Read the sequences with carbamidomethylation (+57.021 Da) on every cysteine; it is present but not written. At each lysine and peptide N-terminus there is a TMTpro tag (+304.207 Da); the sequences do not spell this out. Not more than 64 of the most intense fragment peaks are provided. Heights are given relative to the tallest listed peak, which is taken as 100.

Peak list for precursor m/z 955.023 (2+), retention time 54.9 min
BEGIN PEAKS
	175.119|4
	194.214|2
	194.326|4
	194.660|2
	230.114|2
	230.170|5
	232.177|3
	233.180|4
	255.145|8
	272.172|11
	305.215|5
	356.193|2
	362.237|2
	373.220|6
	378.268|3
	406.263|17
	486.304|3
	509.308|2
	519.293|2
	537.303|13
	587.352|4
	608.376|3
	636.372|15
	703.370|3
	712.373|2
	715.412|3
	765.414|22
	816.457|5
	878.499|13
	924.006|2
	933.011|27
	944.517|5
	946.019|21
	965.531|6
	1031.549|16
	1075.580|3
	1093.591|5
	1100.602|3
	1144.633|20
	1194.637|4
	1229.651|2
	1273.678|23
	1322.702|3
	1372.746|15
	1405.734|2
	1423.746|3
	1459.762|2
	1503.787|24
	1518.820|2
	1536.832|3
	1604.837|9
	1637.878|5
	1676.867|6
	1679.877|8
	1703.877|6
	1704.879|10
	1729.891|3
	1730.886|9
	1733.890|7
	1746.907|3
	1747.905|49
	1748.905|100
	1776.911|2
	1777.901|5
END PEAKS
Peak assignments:
  175.12 y1
  272.17 y2
  373.22 y3
  486.30 y4
  587.35 y5
  715.41 y6
  816.46 y7
  944.52 y8
  1031.55 y9
  1144.63 y10
  1273.68 y11
  1372.75 y12
  1503.79 y13
  406.26 b1
  537.30 b2
  636.37 b3
  765.41 b4
  878.50 b5
  965.53 b6
  1093.59 b7
  1194.64 b8
  1322.70 b9
  1423.75 b10
  1536.83 b11
  1637.88 b12
  255.15 y2-NH3
  356.19 y3-NH3
  519.29 b2-H2O
  1075.58 b7-H2O
  1405.73 b10-H2O
  1518.82 b11-H2O
  378.27 a1
  509.31 a2
  608.38 a3
  946.02 precursor-H2O(2+)
  230.11 internal-QT
  305.22 tag ion
Call: TMVELSQTQTLTPR (confidence 0.99)
Elemental formula: C75[13C]7H142N20[15N]2O27S
Theoretical neutral mass: 1908.0311 Da
From protein: Tetratricopeptide repeat protein 38 (Ttc38, A3KMP2)
Neutral mass: 1908.031 Da
Stretches of unproven order: none

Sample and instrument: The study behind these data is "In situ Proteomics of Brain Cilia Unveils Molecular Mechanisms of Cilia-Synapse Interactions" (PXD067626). Origin (species): Mus musculus. Conditions of this sample: extract: streptavidin-enriched biotinylated proteins; fraction: fraction 7. Enzymatic digestion was performed using trypsin. Ions fragmented via HCD.